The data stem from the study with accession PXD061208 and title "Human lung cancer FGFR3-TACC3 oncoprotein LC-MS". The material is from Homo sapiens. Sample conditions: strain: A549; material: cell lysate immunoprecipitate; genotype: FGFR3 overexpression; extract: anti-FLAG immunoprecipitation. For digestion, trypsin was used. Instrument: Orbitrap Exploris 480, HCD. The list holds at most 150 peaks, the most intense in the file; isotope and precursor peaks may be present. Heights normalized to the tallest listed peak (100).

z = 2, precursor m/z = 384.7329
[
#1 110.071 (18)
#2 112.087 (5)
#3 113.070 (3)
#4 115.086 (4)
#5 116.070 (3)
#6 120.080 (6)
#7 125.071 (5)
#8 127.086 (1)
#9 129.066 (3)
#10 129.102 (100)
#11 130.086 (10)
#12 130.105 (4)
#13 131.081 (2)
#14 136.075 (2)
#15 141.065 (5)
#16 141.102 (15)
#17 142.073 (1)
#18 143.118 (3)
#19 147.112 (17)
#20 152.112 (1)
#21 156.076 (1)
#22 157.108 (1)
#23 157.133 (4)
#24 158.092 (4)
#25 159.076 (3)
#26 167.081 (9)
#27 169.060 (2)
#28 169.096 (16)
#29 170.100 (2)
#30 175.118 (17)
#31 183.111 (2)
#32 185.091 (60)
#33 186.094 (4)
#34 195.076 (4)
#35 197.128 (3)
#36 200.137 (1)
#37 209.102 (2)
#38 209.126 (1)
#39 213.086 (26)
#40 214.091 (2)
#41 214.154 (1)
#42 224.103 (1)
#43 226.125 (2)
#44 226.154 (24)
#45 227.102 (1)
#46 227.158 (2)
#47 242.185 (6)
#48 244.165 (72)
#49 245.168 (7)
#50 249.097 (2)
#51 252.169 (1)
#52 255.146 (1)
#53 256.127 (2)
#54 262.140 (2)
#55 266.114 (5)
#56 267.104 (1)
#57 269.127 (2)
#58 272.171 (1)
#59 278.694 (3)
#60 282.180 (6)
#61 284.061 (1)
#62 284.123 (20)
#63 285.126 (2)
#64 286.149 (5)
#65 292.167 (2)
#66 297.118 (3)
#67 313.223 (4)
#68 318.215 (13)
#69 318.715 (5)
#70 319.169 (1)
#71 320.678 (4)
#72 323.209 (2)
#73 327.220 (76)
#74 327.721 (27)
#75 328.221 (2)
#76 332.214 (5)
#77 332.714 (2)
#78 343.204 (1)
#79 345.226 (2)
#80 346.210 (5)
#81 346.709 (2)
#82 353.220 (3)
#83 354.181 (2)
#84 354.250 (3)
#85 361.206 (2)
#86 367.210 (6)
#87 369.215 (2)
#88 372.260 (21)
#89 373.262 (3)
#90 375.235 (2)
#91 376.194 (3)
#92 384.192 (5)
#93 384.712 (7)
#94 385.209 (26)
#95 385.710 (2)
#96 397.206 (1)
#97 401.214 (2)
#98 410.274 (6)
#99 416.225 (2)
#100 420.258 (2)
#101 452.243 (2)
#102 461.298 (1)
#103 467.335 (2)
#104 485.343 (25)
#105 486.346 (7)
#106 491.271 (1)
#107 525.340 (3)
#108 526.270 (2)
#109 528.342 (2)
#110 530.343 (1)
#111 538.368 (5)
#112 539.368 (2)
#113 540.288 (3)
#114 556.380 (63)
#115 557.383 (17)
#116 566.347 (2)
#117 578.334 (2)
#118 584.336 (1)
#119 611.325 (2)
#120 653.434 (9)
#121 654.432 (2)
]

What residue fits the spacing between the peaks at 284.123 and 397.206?
The gap equals 113.083 and corresponds to leucine or isoleucine (L/I), which has a residue mass of 113.084.

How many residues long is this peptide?
7 residues.

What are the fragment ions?
y1-H2O 129.102; y1-NH3 130.086; y1-H2O 13C 130.105; int(PA-CO) 141.102; y1 147.112; int(PA) 169.096; int(PA) 13C 170.100; a2 185.091; a2 13C 186.094; b2-H2O 195.076; b2 213.086; b2 13C 214.091; y2-H2O 226.154; y2-H2O 13C 227.158; int(LK) 242.185; y2 244.165; y2 13C 245.168; a3 256.127; b3-H2O 266.114; y5(2+) 278.694; int(PAL) 282.180; b3 284.123; b3 13C 285.126; int(ALK) 313.223; y6(2+) 327.220; y6(2+) 13C 327.721; y6(2+) 13C2 328.221; y3-H2O 354.250; y3 372.260; y3 13C 373.262; b4 397.206; int(PALK) 410.274; y4-H2O 467.335; y4 485.343; y4 13C 486.346; y5 556.380; y5 13C 557.383; y6 653.434; y6 13C 654.432

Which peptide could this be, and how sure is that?
DPALKPK
Posterior probability: 0.99
Alternatives: none found

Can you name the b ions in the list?
b2, b3 and b4.

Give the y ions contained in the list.
y1, y2, y3, y4, y5 and y6.

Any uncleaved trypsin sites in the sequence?
No.